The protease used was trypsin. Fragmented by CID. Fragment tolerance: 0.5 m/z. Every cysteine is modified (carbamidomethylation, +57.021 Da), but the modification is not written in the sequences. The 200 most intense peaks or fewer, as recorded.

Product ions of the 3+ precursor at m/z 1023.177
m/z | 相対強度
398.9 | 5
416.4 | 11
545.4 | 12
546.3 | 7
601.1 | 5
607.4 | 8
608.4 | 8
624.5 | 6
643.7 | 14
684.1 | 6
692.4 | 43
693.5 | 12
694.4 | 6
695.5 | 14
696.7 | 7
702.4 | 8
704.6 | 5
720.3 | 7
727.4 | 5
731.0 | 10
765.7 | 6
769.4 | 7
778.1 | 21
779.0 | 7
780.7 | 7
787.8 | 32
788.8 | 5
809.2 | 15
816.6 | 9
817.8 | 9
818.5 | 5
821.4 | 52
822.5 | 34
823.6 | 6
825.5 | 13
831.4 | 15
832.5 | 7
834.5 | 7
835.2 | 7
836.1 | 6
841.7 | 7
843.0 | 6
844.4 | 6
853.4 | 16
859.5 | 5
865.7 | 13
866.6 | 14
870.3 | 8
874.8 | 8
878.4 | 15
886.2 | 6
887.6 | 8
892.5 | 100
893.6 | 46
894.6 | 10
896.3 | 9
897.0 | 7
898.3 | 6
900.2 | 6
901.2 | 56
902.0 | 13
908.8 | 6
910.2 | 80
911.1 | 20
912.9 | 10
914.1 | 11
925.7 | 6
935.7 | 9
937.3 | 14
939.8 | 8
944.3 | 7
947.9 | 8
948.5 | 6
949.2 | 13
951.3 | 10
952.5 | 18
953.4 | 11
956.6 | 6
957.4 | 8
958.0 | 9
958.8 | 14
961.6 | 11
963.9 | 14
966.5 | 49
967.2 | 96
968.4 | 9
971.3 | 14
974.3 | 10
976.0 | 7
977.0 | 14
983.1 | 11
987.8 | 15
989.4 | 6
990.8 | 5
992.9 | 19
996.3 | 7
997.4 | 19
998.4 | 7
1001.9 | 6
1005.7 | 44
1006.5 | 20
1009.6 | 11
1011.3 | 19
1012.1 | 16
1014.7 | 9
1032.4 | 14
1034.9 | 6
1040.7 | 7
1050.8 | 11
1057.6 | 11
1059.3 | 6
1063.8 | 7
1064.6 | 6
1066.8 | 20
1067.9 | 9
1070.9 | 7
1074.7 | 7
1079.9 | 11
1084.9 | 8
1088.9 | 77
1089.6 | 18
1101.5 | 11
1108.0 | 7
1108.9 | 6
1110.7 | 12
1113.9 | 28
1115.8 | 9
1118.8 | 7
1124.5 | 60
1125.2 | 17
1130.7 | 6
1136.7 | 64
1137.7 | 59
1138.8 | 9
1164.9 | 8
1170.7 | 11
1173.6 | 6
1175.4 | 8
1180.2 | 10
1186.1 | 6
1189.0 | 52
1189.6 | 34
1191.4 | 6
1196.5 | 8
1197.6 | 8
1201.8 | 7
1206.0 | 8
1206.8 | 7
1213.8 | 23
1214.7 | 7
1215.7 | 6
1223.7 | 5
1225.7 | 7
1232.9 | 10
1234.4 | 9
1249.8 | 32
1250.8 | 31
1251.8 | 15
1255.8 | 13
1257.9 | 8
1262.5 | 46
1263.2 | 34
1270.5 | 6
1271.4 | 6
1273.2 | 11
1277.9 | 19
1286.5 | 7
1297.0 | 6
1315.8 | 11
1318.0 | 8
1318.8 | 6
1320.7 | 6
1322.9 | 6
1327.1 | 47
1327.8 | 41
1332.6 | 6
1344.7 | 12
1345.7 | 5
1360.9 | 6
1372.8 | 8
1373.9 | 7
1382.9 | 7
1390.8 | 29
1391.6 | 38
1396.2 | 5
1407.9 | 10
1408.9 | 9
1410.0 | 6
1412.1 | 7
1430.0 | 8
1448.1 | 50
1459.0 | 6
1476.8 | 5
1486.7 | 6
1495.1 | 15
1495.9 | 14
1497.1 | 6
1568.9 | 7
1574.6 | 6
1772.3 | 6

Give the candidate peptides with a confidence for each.
1. TYIFGHKNPDTDAISSAIIMAEFEQLR (prob. 0.98)

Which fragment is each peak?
[(416.4, "y3"), (545.4, "y4"), (692.4, "y5"), (821.4, "y6"), (892.5, "y7"), (1136.7, "y9"), (1249.8, "y10"), (1320.7, "y11"), (1407.9, "y12"), (1005.7, "y18++"), (961.6, "b8"), (1173.6, "b10"), (695.5, "b12++"), (731.0, "b13++"), (787.8, "b14++"), (910.2, "b17++"), (966.5, "b18++"), (1088.9, "b20++"), (1124.5, "b21++"), (1189.0, "b22++"), (1262.5, "b23++"), (1327.1, "b24++"), (865.7, "b16-H2O++"), (901.2, "b17-H2O++"), (1390.8, "b25++ or y12-NH3"), (693.5, "y5 13C"), (822.5, "y6 13C"), (893.6, "y7 13C"), (1250.8, "y10 13C"), (1408.9, "y12 13C")]